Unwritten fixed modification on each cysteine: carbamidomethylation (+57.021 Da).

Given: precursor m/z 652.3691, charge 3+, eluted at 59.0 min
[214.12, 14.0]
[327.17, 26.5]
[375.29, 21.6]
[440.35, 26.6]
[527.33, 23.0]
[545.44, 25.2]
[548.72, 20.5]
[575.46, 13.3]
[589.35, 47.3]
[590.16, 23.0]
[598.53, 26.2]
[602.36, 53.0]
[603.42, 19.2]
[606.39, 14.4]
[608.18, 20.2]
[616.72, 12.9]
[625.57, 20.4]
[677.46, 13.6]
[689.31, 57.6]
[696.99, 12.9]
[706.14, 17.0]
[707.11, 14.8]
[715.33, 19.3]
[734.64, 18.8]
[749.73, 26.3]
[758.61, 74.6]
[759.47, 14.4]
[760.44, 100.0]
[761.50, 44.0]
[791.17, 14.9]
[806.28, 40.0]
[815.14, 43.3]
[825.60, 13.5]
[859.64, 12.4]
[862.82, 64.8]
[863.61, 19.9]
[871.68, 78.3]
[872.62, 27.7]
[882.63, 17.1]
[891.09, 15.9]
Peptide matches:
1. NVLLSPVTGNTVASGGLSLR: high, 99%
Modifications: none
Monoisotopic mass: 1954.0847 Da
Error: +0.4 ppm
Taxon: Trypanosoma cruzi
Order taken from the database: N1-V2, P6-V7, T8-T11, S18-L19
Fragment ions:
  760.44 y8
  871.68 y18++
  758.61 y16++
  689.31 y7
  602.36 y6
  589.35 b12-H2O++
  761.50 y8 M+1
  815.14 y17++
  440.35 b4
  327.17 b3
  598.53 b12++
  545.44 y5
  527.33 b5
  375.29 y3
  548.72 b11++
  603.42 y6 M+1
  734.64 b16++
  706.14 b15++ or y15-H2O++
  891.09 b19++
  791.17 b17++
  606.39 b6-H2O
  214.12 b2
  677.46 b14++
  825.60 b18-H2O++
  696.99 b15-H2O++
  616.72 y13++
  859.64 y9

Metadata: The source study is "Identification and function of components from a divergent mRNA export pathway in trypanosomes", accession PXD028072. The sample comes from Trypanosoma cruzi Dm28c. The study looks for protein interactors of the mRNA export factors TcSub2 and TceIF4AIII in Trypanosoma cruzi, to find new parts of the trypanosome mRNA maturation and export machinery. Each bait purification is paired with a wild-type control purification. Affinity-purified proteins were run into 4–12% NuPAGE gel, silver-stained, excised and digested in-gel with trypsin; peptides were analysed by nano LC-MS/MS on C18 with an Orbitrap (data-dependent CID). Peptides were generated by digestion with trypsin. Spectra were acquired on LTQ Orbitrap XL ETD. Expect fragment mass errors of up to 0.5 m/z.